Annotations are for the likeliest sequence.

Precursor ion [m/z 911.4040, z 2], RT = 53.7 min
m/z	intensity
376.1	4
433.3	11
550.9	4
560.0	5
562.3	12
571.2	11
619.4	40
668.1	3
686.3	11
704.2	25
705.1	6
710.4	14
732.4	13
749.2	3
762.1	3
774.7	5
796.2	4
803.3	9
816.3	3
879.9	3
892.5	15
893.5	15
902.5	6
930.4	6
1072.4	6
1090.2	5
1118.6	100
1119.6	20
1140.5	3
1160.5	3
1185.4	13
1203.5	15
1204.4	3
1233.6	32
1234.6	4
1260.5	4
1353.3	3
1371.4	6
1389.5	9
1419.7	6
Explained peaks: 376.1 y1, 433.3 y2, 562.3 y3, 619.4 y4, 732.4 y5, 892.5 y6, 1118.6 y8, 560.0 y8++, 1233.6 y9, 1419.7 y11, 710.4 y11++, 803.3 y13++, 704.2 b7, 930.4 b9, 1090.2 b10, 1203.5 b11, 1260.5 b12, 1389.5 b13, 550.9 y8-H2O++, 571.2 b6-H2O, 686.3 b7-H2O, 1072.4 b10-H2O, 1185.4 b11-H2O, 1371.4 b13-H2O, 902.5 prec-H2O++, 705.1 b7 iso1, 1119.6 y8 iso1, 1204.4 b11 iso1, 1234.6 y9 iso1
Interpretation: TDGEGEDPEC(+57.02)LGEGK(+229.16) (very high, 99%)
Modified residues: carbamidomethylation on C10 and a TMT 6/10/11-plex tag on K15
Chemical formula: C70[13C]4H117N18[15N]O32S
Theoretical neutral mass: 1820.7937 Da
Error: -0.2 ppm
Explained intensity: 90%
Bonds covered: 10 of 14
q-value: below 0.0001
Source protein: Immunity-related GTPase family Q protein (IRGQ, Q8WZA9)
Protein positions: 331-345
Precursor neutral mass: 1820.793 Da
Residues whose order the peaks leave open: T1-D2, G3-E4, G5-E6, P8-E9

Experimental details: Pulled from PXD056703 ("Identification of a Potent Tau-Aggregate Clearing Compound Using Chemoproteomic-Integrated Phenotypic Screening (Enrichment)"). The biological material was derived from Homo sapiens. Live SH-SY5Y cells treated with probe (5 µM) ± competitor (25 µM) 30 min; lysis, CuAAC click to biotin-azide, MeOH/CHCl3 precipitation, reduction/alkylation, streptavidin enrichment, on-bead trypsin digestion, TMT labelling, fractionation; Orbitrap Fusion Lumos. Protein digestion was performed with trypsin. Precursors were fragmented using CID; instrument: Orbitrap Fusion Lumos. Expect fragment mass errors of up to 0.5 m/z.